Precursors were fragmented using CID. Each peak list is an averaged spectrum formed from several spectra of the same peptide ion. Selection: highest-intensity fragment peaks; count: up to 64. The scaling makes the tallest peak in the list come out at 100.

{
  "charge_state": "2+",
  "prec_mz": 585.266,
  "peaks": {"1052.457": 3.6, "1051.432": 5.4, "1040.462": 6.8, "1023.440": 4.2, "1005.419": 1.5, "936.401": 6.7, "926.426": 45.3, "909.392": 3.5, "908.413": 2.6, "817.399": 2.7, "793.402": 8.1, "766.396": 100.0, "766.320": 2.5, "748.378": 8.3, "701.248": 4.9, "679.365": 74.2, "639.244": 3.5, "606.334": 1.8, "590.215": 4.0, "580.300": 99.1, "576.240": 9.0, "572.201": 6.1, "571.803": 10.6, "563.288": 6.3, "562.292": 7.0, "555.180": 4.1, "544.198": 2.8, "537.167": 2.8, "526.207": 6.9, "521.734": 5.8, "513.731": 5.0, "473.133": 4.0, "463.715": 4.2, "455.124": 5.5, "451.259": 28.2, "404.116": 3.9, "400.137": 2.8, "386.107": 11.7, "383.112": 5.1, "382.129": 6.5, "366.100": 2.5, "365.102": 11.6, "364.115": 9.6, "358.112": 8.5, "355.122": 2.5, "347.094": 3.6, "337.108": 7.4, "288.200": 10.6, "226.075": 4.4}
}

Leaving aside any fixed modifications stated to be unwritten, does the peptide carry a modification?
Yes, modified as follows: carbamidomethylation on C3.

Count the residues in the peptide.
Number of residues: 9.

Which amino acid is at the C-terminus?
The residue is arginine (R).

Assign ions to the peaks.
766.396 -> y6; 580.300 -> y4; 679.365 -> y5; 926.426 -> y7; 451.259 -> y3; 386.107 -> b3-18; 288.200 -> y2; 562.292 -> y4-18; 1040.462 -> y8; 572.201 -> b5-18; 701.248 -> b6-18; 226.075 -> b2-18; 463.715 -> y7(2+); 1023.440 -> y8-17; 590.215 -> b5; 473.133 -> b4-18; 404.116 -> b3; 909.392 -> y7-17; 908.413 -> y7-18

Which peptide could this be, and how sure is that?
ENC[Carbamidomethyl]SVEYIR (99%)

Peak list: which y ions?
y2, y3, y4, y5, y6, y7 and y8.

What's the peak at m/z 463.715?
The peak at m/z 463.715 comes from y7(2+), that is, the last 7 residues (CSVEYIR), charge 2+.

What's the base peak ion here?
Ion y6 is the peak at m/z 766.396: the last 6 residues (SVEYIR), charge 1+.

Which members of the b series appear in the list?
b3 and b5.